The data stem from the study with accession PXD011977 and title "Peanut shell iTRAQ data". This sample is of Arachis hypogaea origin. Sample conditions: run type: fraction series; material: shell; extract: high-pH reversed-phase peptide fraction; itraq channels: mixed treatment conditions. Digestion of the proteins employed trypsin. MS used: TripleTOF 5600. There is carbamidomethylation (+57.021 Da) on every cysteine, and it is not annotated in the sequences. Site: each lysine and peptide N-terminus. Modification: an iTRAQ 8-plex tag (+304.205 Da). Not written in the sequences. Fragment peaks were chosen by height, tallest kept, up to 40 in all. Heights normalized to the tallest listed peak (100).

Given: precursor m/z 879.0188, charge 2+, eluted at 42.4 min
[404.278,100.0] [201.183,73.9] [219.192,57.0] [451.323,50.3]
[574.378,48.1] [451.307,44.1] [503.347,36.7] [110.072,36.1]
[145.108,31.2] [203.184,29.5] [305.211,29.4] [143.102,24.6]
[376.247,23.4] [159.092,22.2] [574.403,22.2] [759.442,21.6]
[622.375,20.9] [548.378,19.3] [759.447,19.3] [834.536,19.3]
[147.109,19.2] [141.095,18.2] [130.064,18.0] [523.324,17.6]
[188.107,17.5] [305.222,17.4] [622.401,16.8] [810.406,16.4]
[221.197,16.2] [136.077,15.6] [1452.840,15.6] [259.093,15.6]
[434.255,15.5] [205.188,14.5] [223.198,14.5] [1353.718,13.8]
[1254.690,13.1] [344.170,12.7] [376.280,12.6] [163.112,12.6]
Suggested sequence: VVAIFIDEDK
How sure: 99%
PTMs: only the fixed ones
Elemental formula: C67[13C]14H133N17[15N]2O23
Mass error: -0.1 ppm
Backbone bonds with an ion: 6 of 9
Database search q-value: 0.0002
Species: Arachis hypogaea
Measured neutral mass: 1756.023 Da
Order not shown by the fragments: I4-F5, D7-D9
Peak assignments: whole tag = 305.211 | a1 = 376.280 | b1 = 404.278 | y1 = 451.323 | b2 = 503.347 | b3 = 574.378 | y4 = 810.406 | b5 = 834.536 | y8 = 1254.690